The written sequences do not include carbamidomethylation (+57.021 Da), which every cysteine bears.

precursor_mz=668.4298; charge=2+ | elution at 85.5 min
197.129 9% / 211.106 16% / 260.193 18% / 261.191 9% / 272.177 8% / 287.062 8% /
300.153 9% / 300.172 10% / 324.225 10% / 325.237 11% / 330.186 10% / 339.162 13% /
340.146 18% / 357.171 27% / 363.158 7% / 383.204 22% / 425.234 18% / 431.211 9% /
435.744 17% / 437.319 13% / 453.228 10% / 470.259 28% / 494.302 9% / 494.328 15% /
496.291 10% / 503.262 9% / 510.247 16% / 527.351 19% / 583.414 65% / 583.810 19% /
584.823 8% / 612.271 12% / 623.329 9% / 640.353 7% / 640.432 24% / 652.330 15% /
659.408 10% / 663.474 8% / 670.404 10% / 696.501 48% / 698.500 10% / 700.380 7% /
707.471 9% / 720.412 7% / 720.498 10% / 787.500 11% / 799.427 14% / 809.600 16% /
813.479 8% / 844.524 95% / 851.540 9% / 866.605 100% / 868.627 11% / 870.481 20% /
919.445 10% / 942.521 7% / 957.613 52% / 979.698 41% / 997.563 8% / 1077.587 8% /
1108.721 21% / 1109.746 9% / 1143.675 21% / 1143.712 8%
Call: LNELGLLPLLLK [0.99]
Elemental formula: C64H114N14O16 | Precursor mass error: -6.5 ppm | Share of listed intensity explained: 42% | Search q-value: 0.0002 | Residues the ladder does not order: L1-N2, P8-L10, L11-K12
Fragment matches: y8 (866.605), y5 (583.414), y6 (696.501), y9 (979.698), b4 (470.259), b3 (357.171), y10 (1108.721), y2 (260.193), b3-NH3 (340.146), b5-NH3 (510.247), y7 (809.600), b2-NH3 (211.106), b3-H2O (339.162), b4-NH3 (453.228), int(LLP) (324.225), int(ELG) (300.153), b6-NH3 (623.329)

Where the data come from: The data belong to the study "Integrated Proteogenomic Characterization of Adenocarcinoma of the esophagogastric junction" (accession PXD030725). Biological source: Homo sapiens. Sample details: material: esophagogastric junction tissue. Digestion protease: trypsin. Spectra from autoflex.